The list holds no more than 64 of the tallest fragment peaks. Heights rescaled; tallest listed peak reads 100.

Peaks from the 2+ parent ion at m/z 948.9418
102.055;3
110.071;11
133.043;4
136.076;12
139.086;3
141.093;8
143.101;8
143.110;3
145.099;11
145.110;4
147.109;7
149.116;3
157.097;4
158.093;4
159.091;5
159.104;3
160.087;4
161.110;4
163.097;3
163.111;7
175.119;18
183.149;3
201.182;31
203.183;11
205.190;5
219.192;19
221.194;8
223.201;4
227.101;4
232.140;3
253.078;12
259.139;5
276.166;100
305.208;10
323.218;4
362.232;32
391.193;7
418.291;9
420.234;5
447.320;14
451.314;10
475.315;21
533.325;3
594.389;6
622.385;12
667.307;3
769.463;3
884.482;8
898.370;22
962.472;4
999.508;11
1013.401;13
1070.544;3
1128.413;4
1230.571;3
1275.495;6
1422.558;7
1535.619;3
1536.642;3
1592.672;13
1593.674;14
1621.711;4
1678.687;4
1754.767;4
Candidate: [iTRAQ8plex]-GLFFDDAC[Carbamidomethyl]FEDTR - very strong
PTMs: an iTRAQ 8-plex tag on the N-terminus and carbamidomethylation on C8 | Theoretical neutral mass: 1895.8667 Da | Matched intensity: 52% | Bond coverage: 11 of 12 | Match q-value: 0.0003 | From protein: SHSP domain-containing protein (C7M84_019848, A0A3R7NMZ6) | Organism: Penaeus vannamei | Order taken from the database: F9-E10
Peak labels:
102.055;3 (E immonium)
110.071;11 (unknown)
133.043;4 (C(cam) immonium)
136.076;12 (unknown)
139.086;3 (unknown)
141.093;8 (unknown)
143.101;8 (unknown)
143.110;3 (unknown)
145.099;11 (unknown)
145.110;4 (unknown)
147.109;7 (unknown)
149.116;3 (unknown)
157.097;4 (unknown)
158.093;4 (y1-NH3)
159.091;5 (unknown)
159.104;3 (unknown)
160.087;4 (unknown)
161.110;4 (unknown)
163.097;3 (unknown)
163.111;7 (unknown)
175.119;18 (y1)
183.149;3 (unknown)
201.182;31 (unknown)
203.183;11 (unknown)
205.190;5 (unknown)
219.192;19 (unknown)
221.194;8 (unknown)
223.201;4 (unknown)
227.101;4 (unknown)
232.140;3 (unknown)
253.078;12 (unknown)
259.139;5 (y2-NH3)
276.166;100 (y2)
305.208;10 (unknown)
323.218;4 (unknown)
362.232;32 (b1)
391.193;7 (y3)
418.291;9 (unknown)
420.234;5 (unknown)
447.320;14 (a2)
451.314;10 (unknown)
475.315;21 (b2)
533.325;3 (unknown)
594.389;6 (a3)
622.385;12 (b3)
667.307;3 (y5)
769.463;3 (b4)
884.482;8 (b5)
898.370;22 (y7)
962.472;4 (unknown)
999.508;11 (b6)
1013.401;13 (y8)
1070.544;3 (b7)
1128.413;4 (y9)
1230.571;3 (b8)
1275.495;6 (y10)
1422.558;7 (y11)
1535.619;3 (unknown)
1536.642;3 (unknown)
1592.672;13 (unknown)
1593.674;14 (unknown)
1621.711;4 (b11)
1678.687;4 (unknown)
1754.767;4 (unknown)

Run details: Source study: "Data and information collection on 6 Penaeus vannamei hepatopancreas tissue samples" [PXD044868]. Source organism: Penaeus vannamei. Sample details: material: hepatopancreas; treatment: white spot syndrome virus infection; time: 12 h post infection. Proteolysis: trypsin. The measurements were made on Q Exactive HF.